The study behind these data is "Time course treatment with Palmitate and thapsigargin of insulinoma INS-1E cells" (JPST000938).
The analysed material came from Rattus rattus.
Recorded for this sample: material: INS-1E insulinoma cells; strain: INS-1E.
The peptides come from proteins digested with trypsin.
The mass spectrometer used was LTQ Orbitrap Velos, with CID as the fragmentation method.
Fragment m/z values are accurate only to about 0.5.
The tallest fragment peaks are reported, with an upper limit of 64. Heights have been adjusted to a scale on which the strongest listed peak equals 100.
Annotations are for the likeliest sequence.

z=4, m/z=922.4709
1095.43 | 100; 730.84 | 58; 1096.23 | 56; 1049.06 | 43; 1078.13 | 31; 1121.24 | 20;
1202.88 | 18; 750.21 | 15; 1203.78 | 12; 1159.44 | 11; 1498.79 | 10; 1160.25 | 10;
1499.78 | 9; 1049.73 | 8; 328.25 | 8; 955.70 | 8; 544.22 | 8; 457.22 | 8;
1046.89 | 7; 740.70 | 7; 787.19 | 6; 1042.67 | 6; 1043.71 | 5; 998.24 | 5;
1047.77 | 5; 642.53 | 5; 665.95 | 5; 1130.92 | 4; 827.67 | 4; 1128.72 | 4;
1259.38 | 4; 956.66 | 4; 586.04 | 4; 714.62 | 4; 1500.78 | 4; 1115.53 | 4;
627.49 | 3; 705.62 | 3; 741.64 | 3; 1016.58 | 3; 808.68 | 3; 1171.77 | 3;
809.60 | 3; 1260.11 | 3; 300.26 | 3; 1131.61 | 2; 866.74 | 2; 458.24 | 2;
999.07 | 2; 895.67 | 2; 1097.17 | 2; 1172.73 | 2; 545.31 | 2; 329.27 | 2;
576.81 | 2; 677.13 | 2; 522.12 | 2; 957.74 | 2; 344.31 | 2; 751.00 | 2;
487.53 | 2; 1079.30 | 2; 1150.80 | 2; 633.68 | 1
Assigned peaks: 998.24 y19^2+ | 1095.43 y21^2+ +PP | 730.84 y21^3+ | 1159.44 y23^2+ +GA | 1202.88 y24^2+ +S | 1259.38 y25^2+ +L | 328.25 b3 +[Acetyl]-ADV | 457.22 b4 +E | 544.22 b5 +S | 586.04 b8^2+ +PPK[iTRAQ8plex] | 642.53 b9^2+ +L | 714.62 b11^2+ +SG | 1498.79 b12 +A | 750.21 b12^2+ | 300.26 a3 | 458.24 b4 isotope | 545.31 b5 isotope | 1499.78 b12 isotope
Likeliest peptide: [Acetyl]-ADVESPPK[iTRAQ8plex]LSGAPPPPEGVGGGHC[Carbamidomethyl]SEISTELIR
How sure: 0.99
Not ruled out: -
Formula: C152[13C]7H256N43[15N]O54S; Calculated monoisotopic mass: 3685.8564 Da; Backbone bonds with an ion: 9 of 32; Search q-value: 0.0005; Protein match: Conserved oligomeric Golgi complex subunit 4 (Cog4, A6IZ72); Residues: 2-34; Observed mass: 3685.854 Da; Order not fixed by the main ion series: A1-V3, P6-K8, P15-R33